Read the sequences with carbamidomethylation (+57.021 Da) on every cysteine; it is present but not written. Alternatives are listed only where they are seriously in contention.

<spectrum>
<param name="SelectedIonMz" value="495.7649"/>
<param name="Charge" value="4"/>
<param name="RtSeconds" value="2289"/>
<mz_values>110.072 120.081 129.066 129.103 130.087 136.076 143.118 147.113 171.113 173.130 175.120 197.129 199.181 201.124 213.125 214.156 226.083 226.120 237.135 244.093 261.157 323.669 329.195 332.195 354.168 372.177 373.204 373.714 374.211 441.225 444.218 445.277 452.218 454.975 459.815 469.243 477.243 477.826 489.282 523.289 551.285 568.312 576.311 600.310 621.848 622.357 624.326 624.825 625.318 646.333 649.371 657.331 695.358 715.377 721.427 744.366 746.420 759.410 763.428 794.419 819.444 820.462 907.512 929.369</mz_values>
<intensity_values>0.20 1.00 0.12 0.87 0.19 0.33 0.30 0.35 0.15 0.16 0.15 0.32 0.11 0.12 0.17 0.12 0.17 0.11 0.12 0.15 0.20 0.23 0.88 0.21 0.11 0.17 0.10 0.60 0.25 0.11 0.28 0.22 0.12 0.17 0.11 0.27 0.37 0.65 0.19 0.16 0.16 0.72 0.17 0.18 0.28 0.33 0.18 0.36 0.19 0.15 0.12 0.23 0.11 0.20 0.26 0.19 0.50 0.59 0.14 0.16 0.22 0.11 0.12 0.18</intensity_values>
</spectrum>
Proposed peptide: KPDQVFQSYKPGEVMVK (confidence 90%)
Formula: C90H142N22O26S | Calculated mass: 1979.0186 Da | Precursor mass error: +6.0 ppm | Intensity explained: 34% | Cleavages seen: 5 of 16 | Source protein: Ubiquitin carboxyl-terminal hydrolase 47 (USP47, Q96K76) | Taxon: Homo sapiens
Marked peaks:
- 120.08: Imm-F
- 129.10: y1-H2O
- 130.09: y1-NH3
- 136.08: Imm-Y
- 147.11: y1
- 226.12: b4-H2O^2
- 452.22: b4-NH3
- 469.24: b4
- 551.29: b5-NH3
- 568.31: b5
- 624.33: y11-H2O^2
- 624.83: y11-NH3^2
- 715.38: b6
- 744.37: b13-NH3^2
- 759.41: y7
Further peaks fit a co-eluting peptide: EELEELSGGVDPGR/3 at m/z 496.24, with y1 175.12, y3 329.20, b3 372.18, y6 600.31, y7 657.33

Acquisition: Sample organism: Homo sapiens. The digestion used trypsin. Fragment ions were generated by HCD.